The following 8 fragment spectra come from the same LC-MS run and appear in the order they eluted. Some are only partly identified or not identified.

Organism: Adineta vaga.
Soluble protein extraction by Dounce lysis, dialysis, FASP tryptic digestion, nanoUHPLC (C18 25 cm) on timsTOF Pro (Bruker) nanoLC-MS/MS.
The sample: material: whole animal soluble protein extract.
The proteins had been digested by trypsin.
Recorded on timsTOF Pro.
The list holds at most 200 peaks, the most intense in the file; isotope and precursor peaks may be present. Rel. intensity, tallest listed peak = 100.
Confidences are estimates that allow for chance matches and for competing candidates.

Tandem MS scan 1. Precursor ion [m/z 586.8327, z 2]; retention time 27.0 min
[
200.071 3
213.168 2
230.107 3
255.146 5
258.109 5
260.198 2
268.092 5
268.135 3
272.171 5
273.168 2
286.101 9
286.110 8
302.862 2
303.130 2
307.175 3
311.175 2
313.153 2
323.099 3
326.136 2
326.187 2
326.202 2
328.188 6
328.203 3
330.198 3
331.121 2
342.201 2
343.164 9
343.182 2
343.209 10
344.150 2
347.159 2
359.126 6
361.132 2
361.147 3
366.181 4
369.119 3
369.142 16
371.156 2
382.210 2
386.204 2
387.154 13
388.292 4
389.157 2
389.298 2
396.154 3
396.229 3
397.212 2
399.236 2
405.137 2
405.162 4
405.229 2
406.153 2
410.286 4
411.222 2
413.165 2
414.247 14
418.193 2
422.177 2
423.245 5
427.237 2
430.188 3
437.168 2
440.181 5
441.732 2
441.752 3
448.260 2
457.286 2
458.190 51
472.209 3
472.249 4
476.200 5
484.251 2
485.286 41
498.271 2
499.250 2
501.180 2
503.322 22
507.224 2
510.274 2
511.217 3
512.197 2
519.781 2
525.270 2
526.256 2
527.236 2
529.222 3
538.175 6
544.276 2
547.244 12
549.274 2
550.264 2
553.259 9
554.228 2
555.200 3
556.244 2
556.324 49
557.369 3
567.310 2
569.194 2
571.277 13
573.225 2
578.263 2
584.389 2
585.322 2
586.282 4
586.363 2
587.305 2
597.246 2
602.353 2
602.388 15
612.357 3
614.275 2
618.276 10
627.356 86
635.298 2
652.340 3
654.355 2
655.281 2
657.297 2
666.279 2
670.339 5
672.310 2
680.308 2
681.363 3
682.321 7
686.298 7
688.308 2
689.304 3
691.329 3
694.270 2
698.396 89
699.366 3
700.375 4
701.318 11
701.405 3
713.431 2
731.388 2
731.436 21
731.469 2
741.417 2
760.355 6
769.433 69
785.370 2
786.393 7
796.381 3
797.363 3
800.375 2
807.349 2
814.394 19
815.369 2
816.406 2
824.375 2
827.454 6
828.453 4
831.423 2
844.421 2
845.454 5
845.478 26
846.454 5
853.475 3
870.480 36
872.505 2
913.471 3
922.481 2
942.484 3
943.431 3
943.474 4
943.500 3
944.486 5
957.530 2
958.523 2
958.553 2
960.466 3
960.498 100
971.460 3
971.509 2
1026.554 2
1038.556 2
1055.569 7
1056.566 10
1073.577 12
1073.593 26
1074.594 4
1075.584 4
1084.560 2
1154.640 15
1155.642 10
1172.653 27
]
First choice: VLDNEVDKIK (confidence 0.99)
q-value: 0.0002
Observed mass: 1171.651 Da
Order taken from the database: none
Fragment matches: y2 +IK 260.198; y3 +K 388.292; y4 +D 503.322; y5 +V 602.388; y6 +E 731.436; y7 +N 845.478; y7^2+ 423.245; y8 +D 960.498; y9 +L 1073.577; b3 +VLD 328.188; b5 +NE 571.277; b6 +V 670.339; b7 +D 785.370; b8 +K 913.471; b9 +I 1026.554; y5-H2O 584.389; y6-H2O 713.431; y7-H2O 827.454; y8-H2O 942.484; y8-NH3 943.474; y8-NH3^2+ 472.249; y9-H2O 1055.569; y9-NH3 1056.566; b5-H2O 553.259; b6-H2O 652.340; prec 1172.653; int EVD-H2O 326.136; int LDN 343.164; int EVD 344.150; int DNEV 458.190; int LDNE 472.209; y7-H2O isotope 828.453

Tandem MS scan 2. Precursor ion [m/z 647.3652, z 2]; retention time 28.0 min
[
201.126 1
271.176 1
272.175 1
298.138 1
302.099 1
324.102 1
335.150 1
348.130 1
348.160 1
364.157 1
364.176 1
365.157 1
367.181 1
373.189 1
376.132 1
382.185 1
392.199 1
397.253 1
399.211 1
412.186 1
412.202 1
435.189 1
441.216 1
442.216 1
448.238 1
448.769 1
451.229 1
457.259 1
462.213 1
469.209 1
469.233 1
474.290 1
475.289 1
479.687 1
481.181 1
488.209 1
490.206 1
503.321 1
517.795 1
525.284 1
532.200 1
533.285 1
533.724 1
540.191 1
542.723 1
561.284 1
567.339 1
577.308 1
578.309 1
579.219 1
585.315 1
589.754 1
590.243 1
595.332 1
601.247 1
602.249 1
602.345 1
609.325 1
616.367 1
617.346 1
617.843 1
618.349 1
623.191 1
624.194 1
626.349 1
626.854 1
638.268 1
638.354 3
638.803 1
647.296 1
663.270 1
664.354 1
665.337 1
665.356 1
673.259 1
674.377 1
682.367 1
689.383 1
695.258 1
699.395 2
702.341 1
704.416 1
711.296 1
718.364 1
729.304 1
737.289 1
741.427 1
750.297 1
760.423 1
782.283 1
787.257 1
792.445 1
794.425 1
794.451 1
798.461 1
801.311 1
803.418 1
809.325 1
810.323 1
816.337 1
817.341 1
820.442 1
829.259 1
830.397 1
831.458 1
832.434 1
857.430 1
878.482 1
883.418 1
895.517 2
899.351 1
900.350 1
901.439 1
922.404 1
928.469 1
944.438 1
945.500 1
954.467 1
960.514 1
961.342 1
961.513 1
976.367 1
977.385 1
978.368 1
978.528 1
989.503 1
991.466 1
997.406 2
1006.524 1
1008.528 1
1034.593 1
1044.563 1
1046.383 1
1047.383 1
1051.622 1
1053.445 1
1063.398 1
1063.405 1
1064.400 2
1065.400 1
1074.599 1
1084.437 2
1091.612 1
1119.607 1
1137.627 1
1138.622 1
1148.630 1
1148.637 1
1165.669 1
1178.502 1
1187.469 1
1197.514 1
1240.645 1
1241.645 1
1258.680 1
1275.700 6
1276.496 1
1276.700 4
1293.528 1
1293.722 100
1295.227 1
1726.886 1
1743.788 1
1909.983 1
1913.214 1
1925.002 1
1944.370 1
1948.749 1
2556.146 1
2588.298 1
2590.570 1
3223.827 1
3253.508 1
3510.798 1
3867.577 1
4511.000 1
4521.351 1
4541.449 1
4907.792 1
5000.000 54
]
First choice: QNRPVPQWIR (confidence 0.60); anything else (confidence 0.40)
Observed mass: 1292.716 Da
Fragment matches: y3 +WIR 474.290; y4 +Q 602.345; y5 +P 699.395; y6 +V 798.461; y7 +P 895.517; y8 +R 1051.622; y9 +N 1165.669; b3 +QNR 399.211; b5 +PV 595.332; b7 +PQ 820.442; b8 +W 1006.524; b9 +I 1119.607; y2-NH3 271.176; y3-NH3 457.259; y4-NH3 585.315; y5-NH3 682.367; y7-NH3 878.482; y8-NH3 1034.593; y8-NH3^2+ 517.795; y9-NH3 1148.630; b3-NH3 382.185; b6-H2O 674.377; b7-NH3 803.418; b8-NH3 989.503; a5 567.339; a7 792.445; a8 978.528; a9 1091.612; prec-H2O^2+ 638.354; prec 1293.722

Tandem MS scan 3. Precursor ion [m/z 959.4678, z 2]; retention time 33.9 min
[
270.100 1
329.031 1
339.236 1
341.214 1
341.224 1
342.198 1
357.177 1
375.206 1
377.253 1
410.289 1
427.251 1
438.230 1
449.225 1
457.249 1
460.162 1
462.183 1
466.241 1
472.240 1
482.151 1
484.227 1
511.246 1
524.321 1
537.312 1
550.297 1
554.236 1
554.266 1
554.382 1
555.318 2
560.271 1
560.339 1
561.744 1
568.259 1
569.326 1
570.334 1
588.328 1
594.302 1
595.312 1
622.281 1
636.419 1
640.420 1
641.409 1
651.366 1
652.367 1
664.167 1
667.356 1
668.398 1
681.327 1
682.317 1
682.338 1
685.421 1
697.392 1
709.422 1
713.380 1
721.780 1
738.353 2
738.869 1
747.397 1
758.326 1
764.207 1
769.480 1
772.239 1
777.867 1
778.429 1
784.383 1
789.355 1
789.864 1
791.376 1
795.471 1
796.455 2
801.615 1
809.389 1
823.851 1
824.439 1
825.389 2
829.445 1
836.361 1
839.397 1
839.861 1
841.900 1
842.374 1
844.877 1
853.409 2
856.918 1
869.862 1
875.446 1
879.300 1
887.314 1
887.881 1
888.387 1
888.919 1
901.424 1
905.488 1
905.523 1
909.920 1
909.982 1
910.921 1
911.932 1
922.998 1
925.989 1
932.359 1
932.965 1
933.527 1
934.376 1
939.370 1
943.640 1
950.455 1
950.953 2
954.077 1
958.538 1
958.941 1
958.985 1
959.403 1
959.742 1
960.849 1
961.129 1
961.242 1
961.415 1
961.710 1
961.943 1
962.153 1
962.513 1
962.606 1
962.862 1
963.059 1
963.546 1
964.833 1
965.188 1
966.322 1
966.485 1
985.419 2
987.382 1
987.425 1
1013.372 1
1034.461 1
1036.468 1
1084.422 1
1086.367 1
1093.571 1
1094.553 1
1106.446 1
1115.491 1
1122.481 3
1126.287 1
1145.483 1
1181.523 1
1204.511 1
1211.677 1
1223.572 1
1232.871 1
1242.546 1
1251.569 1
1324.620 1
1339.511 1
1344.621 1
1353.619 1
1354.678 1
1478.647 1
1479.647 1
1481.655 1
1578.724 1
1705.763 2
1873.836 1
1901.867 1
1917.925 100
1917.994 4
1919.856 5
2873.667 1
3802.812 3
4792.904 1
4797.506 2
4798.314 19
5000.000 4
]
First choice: VLQVDLQHC[+57.0215]SGSQYQR (confidence 0.90)
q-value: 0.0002
Observed mass: 1916.921 Da
Order taken from the database: Y14-R16
Fragment matches: y3 +YQR 466.241; y4 +Q 594.302; y5 +S 681.327; y6 +G 738.353; y7 +S 825.389; y8 +C[+57.0215] 985.419; y9 +H 1122.481; y9^2+ 561.744; y11^2+ +LQ 682.317; y12 +D 1478.647; y13^2+ +V 789.355; y14 +Q 1705.763; y14^2+ 853.409; y15^2+ +L 909.920; b3 +VLQ 341.224; b5 +VD 555.318; b6 +L 668.398; b7 +Q 796.455; b8 +H 933.527; b12 1324.620; y14-NH3^2+ 844.877; y15-NH3^2+ 901.424; b5-H2O 537.312; b6-NH3 651.366; a8 905.523; prec-H2O^2+ 950.455; prec-NH3^2+ 950.953; prec 1917.925; y13^2+ isotope 789.864; y12 isotope 1479.647

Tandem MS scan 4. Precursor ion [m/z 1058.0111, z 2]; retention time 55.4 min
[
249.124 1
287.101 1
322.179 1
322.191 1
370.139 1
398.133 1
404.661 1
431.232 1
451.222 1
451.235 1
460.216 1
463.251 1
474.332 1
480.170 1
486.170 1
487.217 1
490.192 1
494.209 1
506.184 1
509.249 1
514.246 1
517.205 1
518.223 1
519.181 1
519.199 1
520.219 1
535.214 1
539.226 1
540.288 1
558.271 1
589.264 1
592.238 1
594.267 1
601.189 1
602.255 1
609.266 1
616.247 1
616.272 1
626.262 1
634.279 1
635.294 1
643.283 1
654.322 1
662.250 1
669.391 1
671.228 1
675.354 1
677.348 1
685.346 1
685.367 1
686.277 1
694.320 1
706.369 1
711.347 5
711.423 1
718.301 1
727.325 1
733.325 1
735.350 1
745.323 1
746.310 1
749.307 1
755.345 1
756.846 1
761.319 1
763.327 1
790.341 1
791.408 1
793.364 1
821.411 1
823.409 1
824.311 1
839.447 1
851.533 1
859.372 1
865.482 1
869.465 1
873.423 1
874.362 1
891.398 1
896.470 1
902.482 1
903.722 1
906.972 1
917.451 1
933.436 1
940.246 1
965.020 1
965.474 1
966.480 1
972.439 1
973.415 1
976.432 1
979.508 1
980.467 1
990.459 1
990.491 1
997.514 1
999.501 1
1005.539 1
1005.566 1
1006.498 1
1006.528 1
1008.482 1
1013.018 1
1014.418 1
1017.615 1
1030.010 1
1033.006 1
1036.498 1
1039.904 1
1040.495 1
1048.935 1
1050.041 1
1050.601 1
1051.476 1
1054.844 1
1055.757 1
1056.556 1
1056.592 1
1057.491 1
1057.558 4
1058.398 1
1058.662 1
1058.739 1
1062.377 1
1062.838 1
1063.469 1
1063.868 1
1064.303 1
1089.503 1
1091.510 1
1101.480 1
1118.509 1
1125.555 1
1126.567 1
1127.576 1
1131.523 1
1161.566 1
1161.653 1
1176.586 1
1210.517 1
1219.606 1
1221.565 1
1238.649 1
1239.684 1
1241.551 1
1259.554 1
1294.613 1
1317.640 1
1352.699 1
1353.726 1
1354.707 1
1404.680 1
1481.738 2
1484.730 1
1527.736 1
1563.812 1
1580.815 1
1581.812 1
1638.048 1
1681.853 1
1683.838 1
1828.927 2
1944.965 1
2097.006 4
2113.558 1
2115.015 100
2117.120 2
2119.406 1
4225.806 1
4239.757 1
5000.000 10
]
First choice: GNDFTIDNLQTGKPYEFR (confidence 0.90)
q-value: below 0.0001
Observed mass: 2114.008 Da
Order taken from the database: G1-D3, I6-D7, P14-Y15, F17-R18
Fragment matches: y2 +FR 322.191; y3 +E 451.235; y5 +PY 711.347; y6 +K 839.447; y7 +G 896.470; y8 +T 997.514; y9 +Q 1125.555; y10 +L 1238.649; y11 +N 1352.699; y13 +ID 1580.815; y14 +T 1681.853; y15 +F 1828.927; b3 +GND 287.101; b5 +FT 535.214; b7 +ID 763.327; b9 +NL 990.459; b10 +Q 1118.509; b13 +TGK 1404.680; y5-NH3 694.320; y8-H2O 979.508; y8-NH3 980.467; y13-NH3 1563.812; b5-H2O 517.205; b7-H2O 745.323; b7-NH3 746.310; b8-H2O 859.372; b9-H2O 972.439; b9-NH3 973.415; b10-NH3 1101.480; b12-NH3 1259.554; b14-NH3 1484.730; prec 2115.015; y9 isotope 1126.567; y9 2nd isotope 1127.576; y13 isotope 1581.812

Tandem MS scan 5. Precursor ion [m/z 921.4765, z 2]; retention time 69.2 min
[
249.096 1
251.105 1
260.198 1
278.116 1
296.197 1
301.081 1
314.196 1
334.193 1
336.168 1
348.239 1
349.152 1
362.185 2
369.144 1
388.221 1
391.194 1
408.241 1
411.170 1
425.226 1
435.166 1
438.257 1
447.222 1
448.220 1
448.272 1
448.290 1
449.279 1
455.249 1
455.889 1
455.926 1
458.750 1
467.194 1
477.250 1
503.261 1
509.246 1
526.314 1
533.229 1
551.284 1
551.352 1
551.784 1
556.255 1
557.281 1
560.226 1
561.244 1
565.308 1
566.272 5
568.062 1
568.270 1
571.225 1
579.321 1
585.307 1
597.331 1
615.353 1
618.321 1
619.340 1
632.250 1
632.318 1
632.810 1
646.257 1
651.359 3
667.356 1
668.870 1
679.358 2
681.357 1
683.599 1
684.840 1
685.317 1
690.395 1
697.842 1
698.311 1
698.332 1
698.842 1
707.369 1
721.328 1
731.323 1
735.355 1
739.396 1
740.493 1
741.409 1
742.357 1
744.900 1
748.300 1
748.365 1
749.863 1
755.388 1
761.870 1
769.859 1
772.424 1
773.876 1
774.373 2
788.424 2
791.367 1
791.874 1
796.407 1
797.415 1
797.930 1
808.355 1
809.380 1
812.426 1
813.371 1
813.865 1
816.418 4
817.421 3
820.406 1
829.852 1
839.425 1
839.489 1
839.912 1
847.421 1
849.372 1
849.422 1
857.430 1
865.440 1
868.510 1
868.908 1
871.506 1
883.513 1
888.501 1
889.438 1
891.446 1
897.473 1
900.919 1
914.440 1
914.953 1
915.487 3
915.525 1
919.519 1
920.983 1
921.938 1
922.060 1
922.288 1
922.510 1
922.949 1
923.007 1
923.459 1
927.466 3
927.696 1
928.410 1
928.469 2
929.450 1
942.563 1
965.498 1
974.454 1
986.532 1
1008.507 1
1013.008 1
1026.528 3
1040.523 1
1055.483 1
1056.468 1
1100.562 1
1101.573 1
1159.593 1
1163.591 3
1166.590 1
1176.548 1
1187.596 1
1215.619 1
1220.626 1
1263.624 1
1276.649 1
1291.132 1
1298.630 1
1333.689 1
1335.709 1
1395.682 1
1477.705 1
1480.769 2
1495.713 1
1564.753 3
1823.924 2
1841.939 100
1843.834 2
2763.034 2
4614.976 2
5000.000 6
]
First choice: [-17.0265]-QHIFGLHVANYMTSLK (confidence 0.90)
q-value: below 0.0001
Observed mass: 1840.938 Da
Order taken from the database: Q1-H2, L15-K16
Fragment matches: y2 +LK 260.198; y4 +TS 448.272; y5 +M 579.321; y8 +ANY 927.466; y9 +V 1026.528; y10 +H 1163.591; y12 +GL 1333.689; y12^2+ 667.356; y13 +F 1480.769; y14^2+ +I 797.415; b2 +[-17.0265]-QH 249.096; b3 +I 362.185; b4 +F 509.246; b5 +G 566.272; b6 +L 679.358; b7 +H 816.418; b8 +V 915.487; b9 +A 986.532; b10 +N 1100.562; b11 +Y 1263.624; b11^2+ 632.318; b12^2+ +M 697.842; b13 +T 1495.713; b13^2+ 748.365; b14^2+ +S 791.874; y9-H2O 1008.507; y14-H2O^2+ 788.424; y15-NH3^2+ 857.430; b8-H2O 897.473; b13-H2O 1477.705; b14-H2O 1564.753; b15-H2O^2+ 839.425; b15-NH3^2+ 839.912; a3 334.193; a6 651.359; prec 1841.939; int ANY 349.152; int VANY 448.220; y4 isotope 449.279; b7 isotope 817.421; y8 isotope 928.469; b10 isotope 1101.573

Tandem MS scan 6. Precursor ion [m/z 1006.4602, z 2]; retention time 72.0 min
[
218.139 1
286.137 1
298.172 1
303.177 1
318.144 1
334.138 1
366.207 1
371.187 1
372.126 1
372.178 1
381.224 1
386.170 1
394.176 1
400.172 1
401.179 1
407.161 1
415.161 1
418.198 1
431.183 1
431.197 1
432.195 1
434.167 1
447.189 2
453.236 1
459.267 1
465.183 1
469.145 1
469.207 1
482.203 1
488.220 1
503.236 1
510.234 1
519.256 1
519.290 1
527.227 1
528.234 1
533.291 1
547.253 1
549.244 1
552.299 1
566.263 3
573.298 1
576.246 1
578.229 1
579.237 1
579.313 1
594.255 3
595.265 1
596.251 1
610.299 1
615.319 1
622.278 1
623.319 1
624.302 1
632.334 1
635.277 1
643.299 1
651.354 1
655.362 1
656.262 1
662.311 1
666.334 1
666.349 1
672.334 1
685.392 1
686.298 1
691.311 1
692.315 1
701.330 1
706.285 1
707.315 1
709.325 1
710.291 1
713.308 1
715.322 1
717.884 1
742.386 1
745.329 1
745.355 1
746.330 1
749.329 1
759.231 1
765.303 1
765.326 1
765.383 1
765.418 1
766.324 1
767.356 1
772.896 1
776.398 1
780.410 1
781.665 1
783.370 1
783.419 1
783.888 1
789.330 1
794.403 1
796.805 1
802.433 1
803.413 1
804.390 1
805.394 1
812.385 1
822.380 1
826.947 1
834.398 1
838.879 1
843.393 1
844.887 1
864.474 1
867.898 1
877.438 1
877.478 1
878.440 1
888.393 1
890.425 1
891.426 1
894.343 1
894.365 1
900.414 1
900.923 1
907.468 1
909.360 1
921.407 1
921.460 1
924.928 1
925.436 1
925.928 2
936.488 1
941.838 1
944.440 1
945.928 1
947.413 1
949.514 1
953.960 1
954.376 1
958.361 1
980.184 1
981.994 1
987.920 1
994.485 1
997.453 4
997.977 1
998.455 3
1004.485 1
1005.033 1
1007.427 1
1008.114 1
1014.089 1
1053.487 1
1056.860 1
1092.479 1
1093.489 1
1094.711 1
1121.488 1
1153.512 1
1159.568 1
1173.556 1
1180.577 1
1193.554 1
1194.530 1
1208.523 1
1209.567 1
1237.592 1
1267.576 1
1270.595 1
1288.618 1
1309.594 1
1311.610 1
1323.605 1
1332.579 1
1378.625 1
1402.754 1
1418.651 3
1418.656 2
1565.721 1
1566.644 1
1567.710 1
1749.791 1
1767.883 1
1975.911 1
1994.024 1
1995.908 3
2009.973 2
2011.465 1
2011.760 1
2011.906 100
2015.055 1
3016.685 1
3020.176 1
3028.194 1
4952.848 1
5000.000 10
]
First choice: YPGEFPLSINEMDTDQR (confidence 0.90)
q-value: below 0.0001
Observed mass: 2010.906 Da
Order taken from the database: P2-G3, I9-N10, Q16-R17
Fragment matches: y2 +QR 303.177; y3 +D 418.198; y4 +T 519.256; y6 +MD 765.326; y7 +E 894.365; y9 +IN 1121.488; y10 +S 1208.523; y12 +PL 1418.656; y13 +F 1565.721; y13^2+ 783.370; y16^2+ +PGE 924.928; b3 +YPG 318.144; b4 +E 447.189; b5 +F 594.255; b6 +P 691.311; b7 +L 804.390; b12 1378.625; y3-NH3 401.179; y10-NH3^2+ 596.251; y12-NH3^2+ 701.330; y14-H2O^2+ 838.879; y15-NH3^2+ 867.898; b5-H2O 576.246; a5 566.263; a7 776.398; prec-H2O^2+ 997.453; prec 2011.906; b6 isotope 692.315; y6 isotope 766.324; b7 isotope 805.394; y16^2+ isotope 925.436

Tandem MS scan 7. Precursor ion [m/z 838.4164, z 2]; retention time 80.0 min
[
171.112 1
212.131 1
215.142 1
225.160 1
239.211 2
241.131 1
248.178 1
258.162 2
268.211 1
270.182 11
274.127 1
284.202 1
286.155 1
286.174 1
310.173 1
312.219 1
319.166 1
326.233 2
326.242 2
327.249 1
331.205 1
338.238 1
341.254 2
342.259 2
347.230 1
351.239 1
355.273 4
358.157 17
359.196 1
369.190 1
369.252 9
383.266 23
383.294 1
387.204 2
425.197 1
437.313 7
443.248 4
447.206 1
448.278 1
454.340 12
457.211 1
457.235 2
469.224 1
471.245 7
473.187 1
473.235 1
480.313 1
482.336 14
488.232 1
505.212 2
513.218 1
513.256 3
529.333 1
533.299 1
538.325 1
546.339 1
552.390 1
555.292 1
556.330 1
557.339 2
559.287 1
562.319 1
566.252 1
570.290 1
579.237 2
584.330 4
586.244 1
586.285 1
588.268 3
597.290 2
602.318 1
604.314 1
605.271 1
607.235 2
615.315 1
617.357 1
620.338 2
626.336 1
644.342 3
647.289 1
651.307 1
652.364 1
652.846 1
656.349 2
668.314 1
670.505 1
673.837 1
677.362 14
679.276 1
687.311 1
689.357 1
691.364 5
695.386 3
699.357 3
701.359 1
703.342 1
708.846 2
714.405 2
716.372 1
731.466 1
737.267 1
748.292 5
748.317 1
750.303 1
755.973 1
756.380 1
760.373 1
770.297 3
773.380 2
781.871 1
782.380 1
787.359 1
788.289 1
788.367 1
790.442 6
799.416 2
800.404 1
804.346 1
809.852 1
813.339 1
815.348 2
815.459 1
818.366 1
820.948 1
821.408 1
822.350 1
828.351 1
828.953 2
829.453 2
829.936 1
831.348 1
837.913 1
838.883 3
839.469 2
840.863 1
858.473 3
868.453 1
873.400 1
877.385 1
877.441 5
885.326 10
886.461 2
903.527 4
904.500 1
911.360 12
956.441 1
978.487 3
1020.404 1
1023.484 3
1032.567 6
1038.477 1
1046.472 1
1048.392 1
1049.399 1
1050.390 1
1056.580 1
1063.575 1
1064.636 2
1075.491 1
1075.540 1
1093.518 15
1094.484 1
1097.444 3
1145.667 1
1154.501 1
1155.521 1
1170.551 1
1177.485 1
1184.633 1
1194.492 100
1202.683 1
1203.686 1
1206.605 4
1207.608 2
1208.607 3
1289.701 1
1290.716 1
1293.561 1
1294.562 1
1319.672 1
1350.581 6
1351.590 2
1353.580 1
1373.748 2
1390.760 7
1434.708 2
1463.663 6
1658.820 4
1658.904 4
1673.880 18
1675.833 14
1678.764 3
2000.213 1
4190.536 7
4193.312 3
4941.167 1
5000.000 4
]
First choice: LVLGVPWYC[+57.0215]YDYK (confidence 0.99)
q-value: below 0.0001
Observed mass: 1674.818 Da
Order taken from the database: Y12-K13
Fragment matches: y2 +YK 310.173; y3 +D 425.197; y4 +Y 588.268; y5 +C[+57.0215] 748.292; y6 +Y 911.360; y7 +W 1097.444; y8 +P 1194.492; y9 +V 1293.561; y9^2+ 647.289; y10 +G 1350.581; y11 +L 1463.663; y12^2+ +V 781.871; b3 +LVL 326.242; b4 +G 383.266; b5 +V 482.336; y8-NH3 1177.485; a4 355.273; a5 454.340; int VLG 270.182; int VLGV 369.252; int PWY 447.206; int PWYC[+57.0215] 607.235; int PWYC[+57.0215]Y 770.297; int PWYC[+57.0215]YD 885.326; y9 isotope 1294.562; y10 isotope 1351.590
Looks chimeric with: WVTSGIELIGSTLGSR, charge 2, m/z 838.46; its peaks: b2 286.155; b3 387.204; y6 620.338; b6 644.342; y7 677.362; b7 773.380; y8 790.442; b8 886.461; y9 903.527; y10 1032.567; y13 1289.701; y14 1390.760

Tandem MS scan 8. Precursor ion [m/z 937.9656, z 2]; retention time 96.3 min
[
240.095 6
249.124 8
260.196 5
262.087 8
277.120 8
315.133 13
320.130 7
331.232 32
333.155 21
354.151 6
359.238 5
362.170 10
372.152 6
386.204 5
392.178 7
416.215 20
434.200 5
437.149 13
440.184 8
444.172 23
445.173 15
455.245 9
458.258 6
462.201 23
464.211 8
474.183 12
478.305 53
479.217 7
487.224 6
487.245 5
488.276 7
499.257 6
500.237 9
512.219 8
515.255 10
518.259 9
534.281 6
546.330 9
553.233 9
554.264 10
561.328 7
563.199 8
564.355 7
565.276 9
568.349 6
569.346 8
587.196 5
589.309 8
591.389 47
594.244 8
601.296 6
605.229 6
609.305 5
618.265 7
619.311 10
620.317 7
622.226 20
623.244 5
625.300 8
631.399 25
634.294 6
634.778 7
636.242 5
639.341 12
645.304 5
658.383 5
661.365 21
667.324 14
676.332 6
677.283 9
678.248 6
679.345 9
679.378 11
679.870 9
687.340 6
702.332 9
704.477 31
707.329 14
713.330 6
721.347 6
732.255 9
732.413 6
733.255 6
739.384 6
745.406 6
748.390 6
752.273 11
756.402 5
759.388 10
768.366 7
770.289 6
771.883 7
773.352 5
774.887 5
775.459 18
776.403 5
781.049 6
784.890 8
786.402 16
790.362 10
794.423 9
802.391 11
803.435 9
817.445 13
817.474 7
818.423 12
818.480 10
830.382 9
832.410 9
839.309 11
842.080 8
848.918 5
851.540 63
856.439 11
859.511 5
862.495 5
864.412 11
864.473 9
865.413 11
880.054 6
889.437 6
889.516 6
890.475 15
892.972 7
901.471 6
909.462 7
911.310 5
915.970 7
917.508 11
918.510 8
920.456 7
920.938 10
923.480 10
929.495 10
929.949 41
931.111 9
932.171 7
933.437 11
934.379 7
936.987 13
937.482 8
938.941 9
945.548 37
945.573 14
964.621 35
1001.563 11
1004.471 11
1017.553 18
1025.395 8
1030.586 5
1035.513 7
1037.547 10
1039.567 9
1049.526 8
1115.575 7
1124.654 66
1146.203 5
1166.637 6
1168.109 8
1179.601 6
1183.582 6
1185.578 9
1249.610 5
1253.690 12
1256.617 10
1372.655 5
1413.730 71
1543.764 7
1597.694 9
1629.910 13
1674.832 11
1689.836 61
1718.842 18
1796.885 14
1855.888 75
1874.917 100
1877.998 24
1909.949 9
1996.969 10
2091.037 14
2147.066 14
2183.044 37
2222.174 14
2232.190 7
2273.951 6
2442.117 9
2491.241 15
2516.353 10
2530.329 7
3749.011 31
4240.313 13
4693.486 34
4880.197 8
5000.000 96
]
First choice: GQFEC[+57.0215]EC[+57.0215]IFLLFALK (confidence 0.99)
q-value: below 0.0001
Observed mass: 1873.917 Da
Order taken from the database: L14-K15
Fragment matches: y2 +LK 260.196; y3 +A 331.232; y4 +F 478.305; y5 +L 591.389; y6 +L 704.477; y7 +F 851.540; y8 +I 964.621; y9 +C[+57.0215] 1124.654; y10 +E 1253.690; y11 +C[+57.0215] 1413.730; y12^2+ +E 771.883; y13 +F 1689.836; y14^2+ +Q 909.462; b3 +GQF 333.155; b4 +E 462.201; b5 +C[+57.0215] 622.226; b7 +EC[+57.0215] 911.310; b13-H2O 1597.694; a4 434.200; prec 1874.917; int FEC[+57.0215] 437.149; int C[+57.0215]EC[+57.0215]I 563.199